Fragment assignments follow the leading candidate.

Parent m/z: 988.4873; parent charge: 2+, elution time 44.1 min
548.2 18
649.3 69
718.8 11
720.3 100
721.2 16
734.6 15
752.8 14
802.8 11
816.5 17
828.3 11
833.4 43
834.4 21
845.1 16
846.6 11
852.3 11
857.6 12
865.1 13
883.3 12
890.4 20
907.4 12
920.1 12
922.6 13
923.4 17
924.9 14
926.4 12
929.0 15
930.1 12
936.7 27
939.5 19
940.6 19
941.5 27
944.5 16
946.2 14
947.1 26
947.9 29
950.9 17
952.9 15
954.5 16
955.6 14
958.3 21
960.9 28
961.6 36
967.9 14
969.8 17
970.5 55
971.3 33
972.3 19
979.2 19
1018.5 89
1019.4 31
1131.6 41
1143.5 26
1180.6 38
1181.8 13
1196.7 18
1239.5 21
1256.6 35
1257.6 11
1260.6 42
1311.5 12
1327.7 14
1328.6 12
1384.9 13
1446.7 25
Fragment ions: 548.2 is y5 | 649.3 is y6 | 720.3 is y7 | 721.2 is y7 iso1 | 828.3 is b8-NH3 | 833.4 is y8 | 834.4 is y8 iso1 | 845.1 is y16++ | 941.5 is b9-NH3 | 961.6 is y9 | 1018.5 is y10 | 1019.4 is y10 iso1 | 1131.6 is y11 | 1143.5 is b11 | 1239.5 is b12-NH3 | 1256.6 is b12 | 1257.6 is b12 iso1 | 1260.6 is y12 | 1327.7 is b13 | 1328.6 is b13 iso1 | 1446.7 is y14
Leading candidate: VTSNQGEELGQIATSNATR (confidence 99%)
Error: -0.3 ppm; Share of listed intensity explained: 48%; Cleavages seen: 10 of 18; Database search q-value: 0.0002; Observed mass: 1974.960 Da; Order taken from the database: V1-S3, N4-Q5, G6-E7, S15-R19

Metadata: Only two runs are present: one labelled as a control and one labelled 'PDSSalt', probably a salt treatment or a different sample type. Digestion: trypsin. Fragmented using CID. Fragment tolerance: 0.5 m/z.